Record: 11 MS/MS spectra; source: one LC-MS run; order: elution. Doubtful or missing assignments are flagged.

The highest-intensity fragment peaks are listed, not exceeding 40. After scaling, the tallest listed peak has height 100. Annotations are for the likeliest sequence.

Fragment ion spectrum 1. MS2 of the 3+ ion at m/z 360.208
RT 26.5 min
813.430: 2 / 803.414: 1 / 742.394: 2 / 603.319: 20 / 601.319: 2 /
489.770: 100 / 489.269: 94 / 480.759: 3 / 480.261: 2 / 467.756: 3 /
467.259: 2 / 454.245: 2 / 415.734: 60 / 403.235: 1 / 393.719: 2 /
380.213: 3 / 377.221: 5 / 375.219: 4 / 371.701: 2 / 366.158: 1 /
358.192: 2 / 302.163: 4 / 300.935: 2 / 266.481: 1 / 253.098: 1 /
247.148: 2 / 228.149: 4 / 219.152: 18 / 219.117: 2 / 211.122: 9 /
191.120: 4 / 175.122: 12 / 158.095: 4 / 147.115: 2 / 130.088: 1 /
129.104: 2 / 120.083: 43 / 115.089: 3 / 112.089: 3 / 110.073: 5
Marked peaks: 112.089 (imm(R-NH3)); 120.083 (imm(F)); 158.095 (y1-NH3); 175.122 (y1); 191.120 (int FA-CO); 219.117 (int FA); 219.152 (a2); 228.149 (int AR); 247.148 (b2); 302.163 (y5++); 371.701 (y6-NH3++); 375.219 (int FAR); 377.221 (y3); 380.213 (y6++); 415.734 (y7++); 454.245 (int ARPE); 480.261 (y8-H2O++); 480.759 (y8-NH3++); 489.269 (y8++); 489.770 (y8++ 13C); 603.319 (y5); 742.394 (y6-NH3); 813.430 (y7-NH3)
Possible identities:
#1 VFARPETTR as its M+2 isotope (99%)
Calculated mass: 1075.5774 Da

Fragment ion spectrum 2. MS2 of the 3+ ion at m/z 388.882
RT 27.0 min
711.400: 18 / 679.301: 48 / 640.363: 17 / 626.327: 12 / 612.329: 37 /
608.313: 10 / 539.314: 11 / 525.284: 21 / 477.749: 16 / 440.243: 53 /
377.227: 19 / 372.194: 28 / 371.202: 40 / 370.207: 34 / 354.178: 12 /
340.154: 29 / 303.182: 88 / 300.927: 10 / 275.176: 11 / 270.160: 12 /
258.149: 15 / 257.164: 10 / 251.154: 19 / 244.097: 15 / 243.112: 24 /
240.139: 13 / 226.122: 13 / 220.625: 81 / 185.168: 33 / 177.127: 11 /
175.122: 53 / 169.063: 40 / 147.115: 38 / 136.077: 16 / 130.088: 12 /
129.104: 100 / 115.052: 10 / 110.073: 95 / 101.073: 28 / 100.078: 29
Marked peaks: 110.073 (imm(H)); 169.063 (b2); 175.122 (y1); 220.625 (y4++); 270.160 (y5++); 303.182 (y3); 377.227 (y7++); 440.243 (y4); 539.314 (y5); 608.313 (b6-H2O); 626.327 (b6); 640.363 (y6)
Possible identities:
#1 AN[-17.0265]DKITVHGAR (70%)

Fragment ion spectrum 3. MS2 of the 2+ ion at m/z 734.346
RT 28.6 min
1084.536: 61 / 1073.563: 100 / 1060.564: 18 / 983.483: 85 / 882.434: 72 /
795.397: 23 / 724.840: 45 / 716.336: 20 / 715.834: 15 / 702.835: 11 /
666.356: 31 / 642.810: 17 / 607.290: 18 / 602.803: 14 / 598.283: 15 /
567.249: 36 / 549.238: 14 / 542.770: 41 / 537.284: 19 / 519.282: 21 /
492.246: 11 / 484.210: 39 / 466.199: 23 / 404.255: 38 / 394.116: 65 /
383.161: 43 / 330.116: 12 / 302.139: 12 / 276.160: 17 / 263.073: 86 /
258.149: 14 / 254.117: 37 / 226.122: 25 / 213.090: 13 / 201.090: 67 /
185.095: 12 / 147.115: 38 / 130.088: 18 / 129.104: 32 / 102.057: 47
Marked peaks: 102.057 (imm(E)); 129.104 (y1-H2O); 130.088 (y1-NH3); 147.115 (y1); 263.073 (b2); 330.116 (b3-CH4SO); 394.116 (b3); 537.284 (y9++); 602.803 (y10++); 724.840 (parent-H2O++); 1073.563 (y9)
Possible identities:
#1 M[+15.9949]DMPESEENLKK as its M+1 isotope (45%)

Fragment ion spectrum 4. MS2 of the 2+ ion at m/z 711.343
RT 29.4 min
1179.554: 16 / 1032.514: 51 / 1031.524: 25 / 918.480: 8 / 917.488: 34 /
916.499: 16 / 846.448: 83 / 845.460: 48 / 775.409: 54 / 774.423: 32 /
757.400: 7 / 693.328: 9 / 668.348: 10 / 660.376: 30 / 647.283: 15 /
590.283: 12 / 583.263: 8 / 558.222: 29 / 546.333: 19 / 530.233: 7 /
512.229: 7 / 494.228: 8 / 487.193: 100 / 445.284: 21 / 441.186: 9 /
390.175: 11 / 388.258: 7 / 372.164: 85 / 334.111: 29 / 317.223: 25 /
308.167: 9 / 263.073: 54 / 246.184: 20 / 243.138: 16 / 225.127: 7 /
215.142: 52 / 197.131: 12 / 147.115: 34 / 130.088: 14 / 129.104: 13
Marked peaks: 129.104 (y1-H2O); 130.088 (y1-NH3); 147.115 (y1); 215.142 (a2); 225.127 (b2-H2O); 243.138 (b2); 246.184 (y2); 263.073 (int M[+15.9949]D); 317.223 (y3); 334.111 (int M[+15.9949]DA); 372.164 (b3-H2O); 388.258 (y4); 390.175 (b3); 445.284 (y5); 487.193 (b4-H2O); 546.333 (y6); 558.222 (b5-H2O); 590.283 (y12++); 647.283 (b6); 660.376 (y7); 757.400 (y8-H2O); 775.409 (y8); 846.448 (y9); 917.488 (y10); 1032.514 (y11); 1179.554 (y12)
Possible identities:
#1 EIM[+15.9949]DAAN[+0.9840]NTGAAVK (95%)
Calculated mass: 1420.6504 Da

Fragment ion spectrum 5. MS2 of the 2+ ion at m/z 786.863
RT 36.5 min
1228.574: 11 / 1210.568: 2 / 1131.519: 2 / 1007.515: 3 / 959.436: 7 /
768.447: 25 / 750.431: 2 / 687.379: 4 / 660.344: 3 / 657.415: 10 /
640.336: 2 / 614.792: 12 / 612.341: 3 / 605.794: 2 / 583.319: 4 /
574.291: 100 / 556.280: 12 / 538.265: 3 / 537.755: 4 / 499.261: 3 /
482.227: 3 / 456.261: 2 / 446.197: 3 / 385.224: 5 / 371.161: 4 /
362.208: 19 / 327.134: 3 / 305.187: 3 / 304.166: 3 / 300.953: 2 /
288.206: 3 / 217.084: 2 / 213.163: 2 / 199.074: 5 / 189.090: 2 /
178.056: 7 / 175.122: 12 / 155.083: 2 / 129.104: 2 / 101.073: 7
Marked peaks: 101.073 (imm(Q)); 175.122 (y1); 189.090 (a2); 199.074 (b2-H2O); 217.084 (b2); 304.166 (y2); 327.134 (b3-H2O); 537.755 (y8++); 605.794 (y10-H2O++); 614.792 (y10++); 660.344 (y5); 959.436 (y7-H2O); 1131.519 (y9); 1210.568 (y10-H2O); 1228.574 (y10)
Possible identities:
#1 DTQPGPW[+15.9949]DNIEER (70%)

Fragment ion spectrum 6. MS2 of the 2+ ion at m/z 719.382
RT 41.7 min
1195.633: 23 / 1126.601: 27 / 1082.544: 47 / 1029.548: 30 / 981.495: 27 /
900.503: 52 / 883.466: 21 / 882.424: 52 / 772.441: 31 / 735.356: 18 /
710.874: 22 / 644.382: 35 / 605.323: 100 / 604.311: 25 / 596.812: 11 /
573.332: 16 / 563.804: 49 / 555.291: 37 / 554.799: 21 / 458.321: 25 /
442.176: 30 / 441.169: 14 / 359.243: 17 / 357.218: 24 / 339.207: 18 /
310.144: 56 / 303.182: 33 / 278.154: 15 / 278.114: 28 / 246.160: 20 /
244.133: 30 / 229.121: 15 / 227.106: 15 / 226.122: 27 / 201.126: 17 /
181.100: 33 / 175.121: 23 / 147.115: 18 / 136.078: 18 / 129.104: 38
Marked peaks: 175.121 (y1); 181.100 (int T[-18.0106]P); 201.126 (a2); 227.106 (int PE); 229.121 (b2); 246.160 (y2); 310.144 (int T[-18.0106]PE); 359.243 (y3); 554.799 (y10-H2O++); 555.291 (y10-NH3++); 563.804 (y10++); 596.812 (y11-NH3++); 605.323 (y11++); 644.382 (y6); 710.874 (parent-NH3++); 772.441 (y7); 900.503 (y8); 1029.548 (y9); 1126.601 (y10)
Possible identities:
#1 DLT[-18.0106]PEQQADVIAR (90%)
Calculated mass: 1436.7260 Da

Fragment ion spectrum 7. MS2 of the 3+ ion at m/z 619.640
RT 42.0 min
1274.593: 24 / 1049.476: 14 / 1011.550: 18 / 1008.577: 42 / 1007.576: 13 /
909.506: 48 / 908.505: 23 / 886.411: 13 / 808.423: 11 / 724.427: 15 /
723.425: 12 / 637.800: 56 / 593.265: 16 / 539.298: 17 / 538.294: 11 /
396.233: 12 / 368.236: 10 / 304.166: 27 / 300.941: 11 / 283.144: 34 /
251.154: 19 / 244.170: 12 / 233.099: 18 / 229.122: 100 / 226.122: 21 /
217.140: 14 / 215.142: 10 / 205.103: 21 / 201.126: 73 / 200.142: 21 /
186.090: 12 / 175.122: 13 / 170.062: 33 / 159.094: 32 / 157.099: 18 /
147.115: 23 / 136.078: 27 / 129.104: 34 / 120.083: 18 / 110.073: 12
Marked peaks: 110.073 (imm(H)); 136.078 (imm(Y)); 159.094 (imm(W)); 175.122 (y1); 283.144 (int PNA); 304.166 (y2); 396.233 (int PNAI); 637.800 (y10++); 886.411 (y7); 1049.476 (y8); 1274.593 (y10)
Possible identities:
#1 WPNAIPQYTTQHDER as its M+1 isotope (90%)
Calculated mass: 1854.8649 Da; Source protein: Coproporphyrinogen III oxidase (hemG, A0AAW8R918); Protein positions: 402-416

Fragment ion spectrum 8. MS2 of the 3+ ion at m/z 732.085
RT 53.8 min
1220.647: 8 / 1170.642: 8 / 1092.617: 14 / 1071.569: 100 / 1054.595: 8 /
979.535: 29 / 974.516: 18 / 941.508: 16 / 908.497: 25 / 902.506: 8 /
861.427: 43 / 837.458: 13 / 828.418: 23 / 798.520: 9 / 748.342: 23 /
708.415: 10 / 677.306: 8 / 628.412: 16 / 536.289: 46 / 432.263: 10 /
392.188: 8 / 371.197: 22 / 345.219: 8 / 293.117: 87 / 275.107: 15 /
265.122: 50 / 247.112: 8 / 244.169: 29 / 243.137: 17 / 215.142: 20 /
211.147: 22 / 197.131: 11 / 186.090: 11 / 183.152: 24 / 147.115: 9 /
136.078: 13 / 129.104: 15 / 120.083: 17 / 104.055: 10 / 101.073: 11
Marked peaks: 129.104 (y1-H2O); 147.115 (y1); 244.169 (y2); 345.219 (y3); 628.412 (y6); 798.520 (y8); 828.418 (b8); 941.508 (b9); 1054.595 (b10)
Possible identities:
#1 KLN[+0.9840]GEAVDLLNNNGIIVATPK (75%)

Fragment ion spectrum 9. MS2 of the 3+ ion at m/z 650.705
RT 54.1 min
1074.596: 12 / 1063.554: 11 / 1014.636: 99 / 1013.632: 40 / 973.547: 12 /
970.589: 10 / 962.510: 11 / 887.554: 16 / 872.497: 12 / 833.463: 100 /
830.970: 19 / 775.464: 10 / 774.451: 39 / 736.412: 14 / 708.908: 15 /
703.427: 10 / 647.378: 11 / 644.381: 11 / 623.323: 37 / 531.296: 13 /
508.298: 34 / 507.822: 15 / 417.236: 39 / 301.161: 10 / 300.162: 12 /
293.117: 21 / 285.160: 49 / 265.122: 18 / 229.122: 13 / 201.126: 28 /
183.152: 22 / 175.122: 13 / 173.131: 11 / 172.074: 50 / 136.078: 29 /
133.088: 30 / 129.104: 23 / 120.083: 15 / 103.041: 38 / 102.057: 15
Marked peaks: 102.057 (imm(E)); 120.083 (imm(F)); 136.078 (imm(Y)); 175.122 (y1); 417.236 (y7++); 508.298 (y4); 623.323 (y5); 703.427 (b7); 736.412 (y6); 833.463 (y7); 887.554 (b9); 962.510 (y8); 970.589 (b10-H2O); 1063.554 (y9)
Possible identities:
#1 KIAFVSGALTEPIN[+0.9840]GIYR (90%)
Calculated mass: 1949.0622 Da; Source protein: Catabolite control protein A (ccpA, A0A4R9CF12); Protein positions: 182-199

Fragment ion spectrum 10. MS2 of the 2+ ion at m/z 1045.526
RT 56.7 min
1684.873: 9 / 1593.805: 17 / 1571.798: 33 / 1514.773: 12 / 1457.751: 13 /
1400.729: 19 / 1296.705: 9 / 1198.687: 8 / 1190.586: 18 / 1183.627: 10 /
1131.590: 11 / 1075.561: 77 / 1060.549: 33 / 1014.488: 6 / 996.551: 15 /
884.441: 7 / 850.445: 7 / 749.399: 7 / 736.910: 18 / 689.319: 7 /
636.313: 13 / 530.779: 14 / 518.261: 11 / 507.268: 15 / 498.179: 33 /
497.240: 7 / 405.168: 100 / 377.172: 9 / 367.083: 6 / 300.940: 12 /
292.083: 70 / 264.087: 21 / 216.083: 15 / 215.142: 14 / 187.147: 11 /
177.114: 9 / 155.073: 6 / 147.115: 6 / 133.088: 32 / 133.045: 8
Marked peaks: 133.045 (a1); 147.115 (y1); 187.147 (int TL-CO); 215.142 (int TL); 264.087 (a2); 292.083 (b2); 377.172 (a3); 405.168 (b3); 507.268 (y4); 636.313 (y5); 689.319 (b7); 749.399 (y6); 850.445 (y7); 1014.488 (b10); 1075.561 (y9); 1190.586 (y10); 1400.729 (y12); 1457.751 (y13); 1514.773 (y14); 1571.798 (y15); 1684.873 (y16)
Possible identities:
#1 C[+57.0215]MLLGGGPIDPQTLETC[+57.0215]VK as its M+1 isotope (99%)
Calculated mass: 2088.0054 Da; Source protein: 2-succinylbenzoate--CoA ligase (menE, A0AAW8R678); Protein positions: 258-276

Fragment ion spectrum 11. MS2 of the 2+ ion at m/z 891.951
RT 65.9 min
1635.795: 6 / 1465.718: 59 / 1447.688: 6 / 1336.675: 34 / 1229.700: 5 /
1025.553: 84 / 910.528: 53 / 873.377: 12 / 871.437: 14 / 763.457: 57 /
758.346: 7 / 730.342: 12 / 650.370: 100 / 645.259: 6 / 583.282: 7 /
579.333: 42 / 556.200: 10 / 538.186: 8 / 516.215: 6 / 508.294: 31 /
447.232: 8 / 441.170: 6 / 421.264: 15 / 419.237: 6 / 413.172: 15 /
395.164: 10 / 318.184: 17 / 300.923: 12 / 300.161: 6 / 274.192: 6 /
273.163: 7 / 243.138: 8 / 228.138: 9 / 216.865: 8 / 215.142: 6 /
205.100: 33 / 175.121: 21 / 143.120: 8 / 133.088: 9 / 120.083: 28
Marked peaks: 120.083 (imm(F)); 175.121 (y1); 205.100 (b2); 215.142 (int IE-CO); 243.138 (int IE); 274.192 (y2); 300.161 (int GIE); 318.184 (b3); 419.237 (a4); 421.264 (y3); 441.170 (int EN[-17.0265]DV); 447.232 (b4); 508.294 (y4); 579.333 (y5); 650.370 (y6); 758.346 (b7); 763.457 (y7); 873.377 (b8); 910.528 (y8); 1025.553 (y9); 1336.675 (y12); 1465.718 (y13)
Possible identities:
#1 FGIEN[-17.0265]DVDFIAASFVR (70%)

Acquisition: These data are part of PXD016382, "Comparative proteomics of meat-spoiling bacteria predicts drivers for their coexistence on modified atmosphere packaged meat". Sample details: material: bacterial cells; medium: meat simulation medium; time: exponential growth phase. Digestion protease: trypsin. Setup: Q Exactive HF-X, HCD.